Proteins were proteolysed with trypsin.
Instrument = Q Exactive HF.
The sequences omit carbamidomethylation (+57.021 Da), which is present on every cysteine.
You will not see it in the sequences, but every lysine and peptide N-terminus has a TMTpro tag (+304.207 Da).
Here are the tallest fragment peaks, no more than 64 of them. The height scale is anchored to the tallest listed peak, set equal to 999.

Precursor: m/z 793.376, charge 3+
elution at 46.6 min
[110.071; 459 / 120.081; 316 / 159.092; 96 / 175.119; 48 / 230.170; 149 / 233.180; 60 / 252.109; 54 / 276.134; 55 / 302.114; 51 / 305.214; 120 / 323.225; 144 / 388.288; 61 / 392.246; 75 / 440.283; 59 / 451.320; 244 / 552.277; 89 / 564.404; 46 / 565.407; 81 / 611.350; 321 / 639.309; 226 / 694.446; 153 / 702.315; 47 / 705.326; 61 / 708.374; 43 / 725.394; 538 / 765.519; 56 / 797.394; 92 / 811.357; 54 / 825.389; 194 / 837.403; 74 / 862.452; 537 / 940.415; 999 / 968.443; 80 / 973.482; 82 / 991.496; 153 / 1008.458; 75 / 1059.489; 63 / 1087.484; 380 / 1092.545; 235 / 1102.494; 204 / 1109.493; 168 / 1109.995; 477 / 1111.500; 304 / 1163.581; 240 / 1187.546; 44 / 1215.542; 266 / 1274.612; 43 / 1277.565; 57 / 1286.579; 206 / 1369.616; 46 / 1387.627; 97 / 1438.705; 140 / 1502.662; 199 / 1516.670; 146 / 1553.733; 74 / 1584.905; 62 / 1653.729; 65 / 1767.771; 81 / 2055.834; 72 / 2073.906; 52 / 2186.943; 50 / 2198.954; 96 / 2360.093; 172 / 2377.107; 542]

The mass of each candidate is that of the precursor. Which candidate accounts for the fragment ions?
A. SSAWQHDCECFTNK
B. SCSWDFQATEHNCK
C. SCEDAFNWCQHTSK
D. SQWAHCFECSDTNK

It's B: SCSWDFQATEHNCK.

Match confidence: 99%
Peaks accounted for:
940.415 b(5)+
725.394 y(3)+
862.452 y(4)+
110.071 imm(H)
1087.484 b(6)+
611.350 y(2)+
120.081 imm(F)
1215.542 b(7)+
451.320 y(1)+
1163.581 y(7)+
1092.545 y(6)+
639.309 b(3)+
1286.579 b(8)+
825.389 b(4)+
991.496 y(5)+
1516.670 b(10)+
1438.705 y(9)+
305.214 cleaved tag
1387.627 b(9)+
159.092 imm(W)
797.394 a(4)+
552.277 b(2)+
973.482 y(5)-H2O+
1767.771 b(12)+
392.246 b(1)+
1553.733 y(10)+
1653.729 b(11)+
1059.489 a(6)+
276.134 int. FQ
252.109 int. HN
302.114 int. WD
1369.616 b(9)-H2O+
1187.546 a(7)+
708.374 y(3)-NH3+
1274.612 y(8)-NH3+